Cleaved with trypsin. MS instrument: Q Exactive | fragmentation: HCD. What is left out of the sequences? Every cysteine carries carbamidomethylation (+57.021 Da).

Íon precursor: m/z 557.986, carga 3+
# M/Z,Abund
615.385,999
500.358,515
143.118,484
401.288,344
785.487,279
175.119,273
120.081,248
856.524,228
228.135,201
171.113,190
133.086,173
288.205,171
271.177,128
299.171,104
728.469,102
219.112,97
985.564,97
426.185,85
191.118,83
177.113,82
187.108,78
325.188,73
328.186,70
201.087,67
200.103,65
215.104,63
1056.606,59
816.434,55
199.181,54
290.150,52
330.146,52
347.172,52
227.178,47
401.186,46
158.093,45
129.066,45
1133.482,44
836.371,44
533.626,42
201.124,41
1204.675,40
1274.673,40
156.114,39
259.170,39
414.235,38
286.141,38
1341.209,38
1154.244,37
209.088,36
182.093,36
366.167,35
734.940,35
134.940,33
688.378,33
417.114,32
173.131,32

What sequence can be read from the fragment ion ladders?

The neutral mass is 1670.936 Da for the 3+ precursor at m/z 557.986.

y series, reading in from the C-terminus, initial value water plus a proton (19.018):
y1 175.119: +156.101 = R
y2 288.205: +113.086 = L/I
y3 401.288: +113.083 = L/I
y4 500.358: +99.070 = V
y5 615.385: +115.027 = D
y6 728.469: +113.084 = L/I
y7 785.487: +57.018 = G
y8 856.524: +71.037 = A
y9 985.564: +129.040 = E
y10 1056.606: +71.042 = A
Between the last y ion and the whole peptide (MH+): 615.34 = residues left unassigned

From a start of one proton (1.007), the b ions read from the N-terminal end:
b2 171.113: +170.106 = possibly A + V, or G + L/I
b ion 816.434: +645.321 = residues left unassigned

b 171.113 plus y 1056.606 differs from the neutral mass plus two protons by 445.23 = residues left unassigned

Sequence with mass gaps: [gap 170.106][gap 445.23]AEAGLDVLLR. Leu and Ile weigh the same, so both are written L.

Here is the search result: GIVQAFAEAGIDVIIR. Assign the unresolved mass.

GI weighs 170.106, for the gap of 170.106.
VQAF weighs 445.233, for the gap of 445.23.
Total: 1670.936 Da calculated, 1670.936 Da from the precursor.

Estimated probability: 0.99
Ion assignments: [(120.081, "imm F"), (129.066, "internal AG"), (143.118, "a2"), (158.093, "y1-NH3"), (171.113, "b2"), (175.119, "y1"), (187.108, "internal DV-CO"), (191.118, "internal AF-CO"), (199.181, "internal II-CO"), (200.103, "internal QA"), (201.087, "internal AE"), (215.104, "internal DV"), (219.112, "internal AF"), (227.178, "internal II"), (228.135, "internal VQ"), (271.177, "y2-NH3"), (286.141, "internal GID"), (288.205, "y2"), (290.150, "internal AFA"), (299.171, "internal VQA"), (328.186, "internal IDV"), (347.172, "internal QAF"), (401.288, "y3"), (500.358, "y4"), (615.385, "y5"), (728.469, "y6"), (785.487, "y7"), (816.434, "b8"), (856.524, "y8"), (985.564, "y9"), (1056.606, "y10")]